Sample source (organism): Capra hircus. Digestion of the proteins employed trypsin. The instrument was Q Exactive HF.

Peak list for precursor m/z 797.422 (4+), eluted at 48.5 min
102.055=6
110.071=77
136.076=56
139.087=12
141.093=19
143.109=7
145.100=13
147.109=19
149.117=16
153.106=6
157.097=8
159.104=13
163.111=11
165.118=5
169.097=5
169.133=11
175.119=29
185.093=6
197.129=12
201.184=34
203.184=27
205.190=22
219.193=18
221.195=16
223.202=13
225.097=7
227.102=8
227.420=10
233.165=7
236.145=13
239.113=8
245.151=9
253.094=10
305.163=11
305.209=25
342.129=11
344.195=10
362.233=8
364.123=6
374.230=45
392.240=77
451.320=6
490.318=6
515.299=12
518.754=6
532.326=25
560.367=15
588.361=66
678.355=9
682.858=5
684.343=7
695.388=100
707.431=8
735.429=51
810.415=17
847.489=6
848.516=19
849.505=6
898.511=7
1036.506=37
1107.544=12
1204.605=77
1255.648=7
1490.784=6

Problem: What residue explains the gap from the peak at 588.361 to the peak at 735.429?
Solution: The gap comes to 147.068. The residue that fits is phenylalanine (F), residue mass 147.068.

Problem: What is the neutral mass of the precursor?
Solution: Take the m/z, subtract 1.00728, multiply what remains by 4, and you get 3185.659 Da.

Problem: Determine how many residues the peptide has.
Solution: It has 22 residues.

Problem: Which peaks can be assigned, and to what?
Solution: y1 +R (175.119), y4 +PLF (532.326), y5 +Y (695.388), y6 +D (810.415), y8 +PE (1036.506), y8++ (518.754), y9 +A (1107.544), y10 +P (1204.605), b1 +[+304.2054]-S (392.240), b3 +PV (588.361), b4 +F (735.429), b5 +L (848.516), b8 +YED (1255.648), y2-NH3 (305.163), y4-NH3 (515.299), y5-NH3 (678.355), a3 (560.367), internal PA (169.097), internal PV-CO (169.133), internal PV (197.129), internal DH-CO (225.097), internal PE (227.102), internal HT (239.113), internal DH (253.094), internal PED (342.129), internal PVF (344.195), E immonium (102.055), H immonium (110.071), Y immonium (136.076)

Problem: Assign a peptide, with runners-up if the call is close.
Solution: [+304.2054]-SPVFLYEDHTGK[+304.2054]PAPEDYPLFR
ID confidence: 99%

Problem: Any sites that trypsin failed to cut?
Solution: No, none.

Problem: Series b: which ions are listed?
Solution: b1, b3, b4, b5 and b8.